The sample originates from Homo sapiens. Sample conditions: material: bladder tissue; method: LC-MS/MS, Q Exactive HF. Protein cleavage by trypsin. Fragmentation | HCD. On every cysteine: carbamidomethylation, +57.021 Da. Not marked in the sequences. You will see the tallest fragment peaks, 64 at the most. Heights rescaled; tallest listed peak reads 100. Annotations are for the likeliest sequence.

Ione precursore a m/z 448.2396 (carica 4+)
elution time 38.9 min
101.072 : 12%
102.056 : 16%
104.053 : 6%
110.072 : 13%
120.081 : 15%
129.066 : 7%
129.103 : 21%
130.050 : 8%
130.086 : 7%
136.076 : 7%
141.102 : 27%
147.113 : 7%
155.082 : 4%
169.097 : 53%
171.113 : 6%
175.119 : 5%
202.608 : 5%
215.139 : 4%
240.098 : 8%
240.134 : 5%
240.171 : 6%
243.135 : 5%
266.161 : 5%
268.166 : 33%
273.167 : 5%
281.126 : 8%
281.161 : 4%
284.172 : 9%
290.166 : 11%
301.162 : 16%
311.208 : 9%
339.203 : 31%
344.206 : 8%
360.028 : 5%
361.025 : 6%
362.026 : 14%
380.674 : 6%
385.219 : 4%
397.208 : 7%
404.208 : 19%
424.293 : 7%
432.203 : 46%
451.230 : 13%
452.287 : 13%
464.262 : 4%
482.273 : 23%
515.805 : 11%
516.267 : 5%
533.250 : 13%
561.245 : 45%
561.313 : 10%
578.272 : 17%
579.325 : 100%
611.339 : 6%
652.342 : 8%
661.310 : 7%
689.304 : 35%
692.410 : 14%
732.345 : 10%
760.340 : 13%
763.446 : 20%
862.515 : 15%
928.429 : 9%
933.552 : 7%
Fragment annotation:
mz,ion
101.07,imm Q
102.06,imm E
104.05,imm M
110.07,imm H
129.10,y1-H2O
130.09,y1-NH3
141.10,internal AP-CO
147.11,y1
169.10,internal AP
171.11,internal AV
240.13,internal APA
266.16,y2-H2O
268.17,internal PAV
273.17,a3
281.13,b5^2
281.16,y5-H2O^2
284.17,y2
290.17,y5^2
301.16,b3
339.20,internal APAV
344.21,y10^3
380.67,b7^2
385.22,y3
404.21,a4
432.20,b4
452.29,internal PAVAL
464.26,y4-H2O
482.27,y4
515.81,y10^2
533.25,a5
561.25,b5
561.31,y5-H2O
579.33,y5
661.31,a6
689.30,b6
692.41,y6
732.35,a7
760.34,b7
763.45,y7
862.52,y8
928.43,b9
933.55,y9
Peptide call: RGSMEQAPAVALPPTHK, probability 0.99
Mods: none
Calculated mass: 1788.9305 Da
Precursor error: -0.7 ppm
Protein match: RelA-associated inhibitor (PPP1R13L, Q8WUF5)
Residues: 524-540